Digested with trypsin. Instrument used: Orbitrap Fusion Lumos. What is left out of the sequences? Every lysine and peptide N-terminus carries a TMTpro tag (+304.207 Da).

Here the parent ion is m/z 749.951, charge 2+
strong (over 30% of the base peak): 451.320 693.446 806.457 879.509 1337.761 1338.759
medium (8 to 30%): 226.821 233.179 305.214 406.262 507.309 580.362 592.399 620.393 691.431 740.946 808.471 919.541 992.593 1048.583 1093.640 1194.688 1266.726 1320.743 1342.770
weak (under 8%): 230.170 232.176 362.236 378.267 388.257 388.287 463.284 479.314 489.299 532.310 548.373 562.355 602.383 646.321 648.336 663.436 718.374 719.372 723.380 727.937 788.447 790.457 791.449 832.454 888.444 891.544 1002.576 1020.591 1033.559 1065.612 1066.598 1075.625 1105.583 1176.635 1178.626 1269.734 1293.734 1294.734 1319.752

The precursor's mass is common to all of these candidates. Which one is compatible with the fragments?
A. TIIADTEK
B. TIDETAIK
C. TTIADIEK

C.

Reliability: near certain
Fragment assignments:
m/z 806.46: b5
m/z 693.45: y3
m/z 451.32: y1
m/z 879.51: y5
m/z 620.39: b3
m/z 580.36: y2
m/z 507.31: b2
m/z 1048.58: b7
m/z 406.26: b1
m/z 691.43: b4
m/z 808.47: y4
m/z 919.54: b6
m/z 305.21: tag ion
m/z 1093.64: y7
m/z 740.95: p-H2O 2+
m/z 592.40: a3
m/z 992.59: y6
m/z 602.38: b3-H2O
m/z 562.36: y2-H2O
m/z 489.30: b2-H2O
m/z 378.27: a1
m/z 891.54: a6
m/z 479.31: a2
m/z 663.44: a4
m/z 791.45: y4-NH3
m/z 790.46: y4-H2O
m/z 788.45: b5-H2O
m/z 1075.63: y7-H2O
m/z 1020.59: a7